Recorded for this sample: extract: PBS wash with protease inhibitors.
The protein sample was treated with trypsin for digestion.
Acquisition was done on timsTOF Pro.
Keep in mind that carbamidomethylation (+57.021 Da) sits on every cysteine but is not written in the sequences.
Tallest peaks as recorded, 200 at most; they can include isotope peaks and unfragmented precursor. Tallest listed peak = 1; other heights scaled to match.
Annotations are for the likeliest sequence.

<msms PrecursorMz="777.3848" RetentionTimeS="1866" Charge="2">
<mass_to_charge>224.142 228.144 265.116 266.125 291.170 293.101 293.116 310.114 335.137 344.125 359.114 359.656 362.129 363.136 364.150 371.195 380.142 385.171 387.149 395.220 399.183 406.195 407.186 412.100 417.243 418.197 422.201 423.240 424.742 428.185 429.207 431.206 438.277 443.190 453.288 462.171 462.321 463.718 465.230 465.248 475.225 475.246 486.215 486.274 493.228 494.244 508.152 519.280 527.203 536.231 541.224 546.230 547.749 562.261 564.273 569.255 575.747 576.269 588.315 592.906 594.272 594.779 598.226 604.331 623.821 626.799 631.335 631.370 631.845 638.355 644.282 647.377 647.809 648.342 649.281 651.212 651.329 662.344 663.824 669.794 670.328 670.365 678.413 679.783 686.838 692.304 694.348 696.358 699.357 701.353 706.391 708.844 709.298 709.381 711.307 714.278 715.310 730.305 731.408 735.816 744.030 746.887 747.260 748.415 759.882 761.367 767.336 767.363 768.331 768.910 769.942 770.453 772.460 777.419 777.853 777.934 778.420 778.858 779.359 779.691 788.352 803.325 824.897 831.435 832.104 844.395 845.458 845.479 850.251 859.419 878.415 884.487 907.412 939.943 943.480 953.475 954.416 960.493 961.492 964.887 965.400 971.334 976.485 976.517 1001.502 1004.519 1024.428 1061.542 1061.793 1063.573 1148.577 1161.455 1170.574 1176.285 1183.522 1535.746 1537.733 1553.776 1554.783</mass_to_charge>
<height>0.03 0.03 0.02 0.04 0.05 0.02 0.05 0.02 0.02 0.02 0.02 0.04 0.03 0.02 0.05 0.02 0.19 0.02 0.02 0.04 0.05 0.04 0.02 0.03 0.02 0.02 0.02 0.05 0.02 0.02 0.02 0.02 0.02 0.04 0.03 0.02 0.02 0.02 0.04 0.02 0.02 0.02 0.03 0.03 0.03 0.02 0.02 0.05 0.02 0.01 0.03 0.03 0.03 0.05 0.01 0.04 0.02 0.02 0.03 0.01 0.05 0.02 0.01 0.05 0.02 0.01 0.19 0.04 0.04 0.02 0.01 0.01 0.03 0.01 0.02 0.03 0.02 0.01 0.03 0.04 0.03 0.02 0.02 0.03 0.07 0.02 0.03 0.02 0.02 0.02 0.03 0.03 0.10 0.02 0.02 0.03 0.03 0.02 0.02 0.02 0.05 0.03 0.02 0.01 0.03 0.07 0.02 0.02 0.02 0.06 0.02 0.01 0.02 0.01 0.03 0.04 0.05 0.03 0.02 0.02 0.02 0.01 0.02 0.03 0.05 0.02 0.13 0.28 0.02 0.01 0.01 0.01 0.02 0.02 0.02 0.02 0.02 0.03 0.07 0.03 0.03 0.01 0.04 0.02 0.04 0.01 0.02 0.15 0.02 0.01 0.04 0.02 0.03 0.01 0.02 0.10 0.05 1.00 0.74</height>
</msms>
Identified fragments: 291.170 -> y3+, 406.195 -> y4+, 519.280 -> y5+, 647.377 -> y6+, 748.415 -> y7+, 845.479 -> y8+, 423.240 -> y8++, 960.493 -> y9+, 1061.542 -> y10+, 631.335 -> y12++, 293.116 -> b2+, 380.142 -> b3+, 493.228 -> b4+, 594.272 -> b5+, 709.298 -> b6+, 907.412 -> b8+, 1148.577 -> b10+, 943.480 -> y9-NH3+, 686.838 -> y13-H2O++, 362.129 -> b3-H2O+, 475.225 -> b4-H2O+, 576.269 -> b5-H2O+, 788.352 -> b7-H2O+, 265.116 -> a2+, 465.230 -> a4+, 1553.776 -> parent+, 1554.783 -> parent+ isotope
Proposed peptide: YESLTDPTKLDSGK [99%]
PTMs: none | Elemental formula: C67H108N16O26 | Calculated monoisotopic mass: 1552.7621 Da | Precursor mass error: -4.5 ppm | Order not shown by the fragments: Y1-E2, S12-K14